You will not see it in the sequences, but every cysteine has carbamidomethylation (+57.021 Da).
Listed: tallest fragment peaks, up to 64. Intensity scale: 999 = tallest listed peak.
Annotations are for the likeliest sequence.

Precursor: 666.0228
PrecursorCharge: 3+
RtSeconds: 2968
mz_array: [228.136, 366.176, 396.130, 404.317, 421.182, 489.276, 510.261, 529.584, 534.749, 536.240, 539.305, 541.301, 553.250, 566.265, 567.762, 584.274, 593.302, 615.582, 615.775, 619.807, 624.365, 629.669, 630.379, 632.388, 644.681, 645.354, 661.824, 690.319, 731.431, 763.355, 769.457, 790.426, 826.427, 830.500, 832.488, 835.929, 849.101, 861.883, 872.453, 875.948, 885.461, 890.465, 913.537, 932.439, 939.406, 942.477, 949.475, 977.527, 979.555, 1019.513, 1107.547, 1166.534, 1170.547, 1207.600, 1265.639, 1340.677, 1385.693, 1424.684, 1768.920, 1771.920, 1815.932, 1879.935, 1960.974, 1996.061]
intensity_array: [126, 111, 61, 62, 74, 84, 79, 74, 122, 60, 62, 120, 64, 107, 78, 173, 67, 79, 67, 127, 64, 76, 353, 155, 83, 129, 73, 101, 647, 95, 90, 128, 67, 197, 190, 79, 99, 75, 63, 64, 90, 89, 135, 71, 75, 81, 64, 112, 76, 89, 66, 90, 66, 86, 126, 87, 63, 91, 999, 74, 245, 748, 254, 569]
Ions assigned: 630.379 is y6, 731.431 is y7, 830.500 is y8, 977.527 is y9, 489.276 is y9(2+), 1207.600 is y11, 1768.920 is y16, 228.136 is b2, 593.302 is b5, 890.465 is b8, 1019.513 is b9, 510.261 is b9(2+), 1166.534 is b10, 1265.639 is b11, 875.948 is b16(2+), 913.537 is y9-64, 826.427 is y15-18(2+), 1879.935 is y17-17, 872.453 is b8-18, 644.681 is precursor-64(3+), 366.176 is int VEH
Candidate: VQVEHPVTEM[Oxidation]VTGVDIVK 99%
Formula: C87H146N22O29S
Share of listed intensity explained: 49%
Bond coverage: 9 of 17
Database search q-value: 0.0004
Order not fixed by the main ion series: V1-Q2, V3-H5, P6-V7, G13-I16, V17-K18

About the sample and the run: The enzyme used for digestion was trypsin. Tandem mass spectra were obtained on timsTOF Pro.